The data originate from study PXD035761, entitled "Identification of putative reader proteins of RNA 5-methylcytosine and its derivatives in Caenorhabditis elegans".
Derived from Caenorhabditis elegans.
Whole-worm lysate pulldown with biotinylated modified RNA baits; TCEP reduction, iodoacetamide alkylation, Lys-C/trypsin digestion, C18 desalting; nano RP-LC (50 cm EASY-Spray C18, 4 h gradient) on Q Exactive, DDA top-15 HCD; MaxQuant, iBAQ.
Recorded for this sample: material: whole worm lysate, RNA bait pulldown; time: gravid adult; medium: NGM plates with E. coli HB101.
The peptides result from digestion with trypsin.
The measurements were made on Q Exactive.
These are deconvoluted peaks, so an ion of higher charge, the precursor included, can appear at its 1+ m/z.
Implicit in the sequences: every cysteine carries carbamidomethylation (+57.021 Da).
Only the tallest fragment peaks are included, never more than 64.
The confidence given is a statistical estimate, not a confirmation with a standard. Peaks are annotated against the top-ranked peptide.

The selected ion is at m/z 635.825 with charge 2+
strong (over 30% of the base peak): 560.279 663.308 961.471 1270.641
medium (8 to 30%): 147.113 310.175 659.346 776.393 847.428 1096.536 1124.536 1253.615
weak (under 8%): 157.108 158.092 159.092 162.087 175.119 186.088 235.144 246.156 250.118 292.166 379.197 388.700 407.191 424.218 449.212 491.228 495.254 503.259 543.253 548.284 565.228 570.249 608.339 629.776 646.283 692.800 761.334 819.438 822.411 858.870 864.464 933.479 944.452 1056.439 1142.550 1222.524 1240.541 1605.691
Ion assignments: 147.113 y1, 310.175 y2, 424.218 y3, 495.254 y4, 608.339 y5, 449.212 b3, 548.284 b4, 663.308 b5, 776.393 b6, 388.700 b6²⁺, 847.428 b7, 961.471 b8, 1124.536 b9, 292.166 y2-H2O, 407.191 y3-NH3, 1096.536 y9-H2O, 646.283 b5-NH3, 944.452 b8-NH3, 819.438 a7, 933.479 a8, 1270.641 precursor, 158.092 int(AN-CO), 186.088 int(AN)
Leading candidate: RYEVDIANYK
Chance of being right: 0.99
Mods: none
Elemental formula: C57H87N15O18
Share of listed intensity explained: 72%
Bond coverage: 7 of 9
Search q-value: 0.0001
Protein match: HMG box domain-containing protein (hmg-1.1, G5EFV4)
Measured neutral mass: 1269.635 Da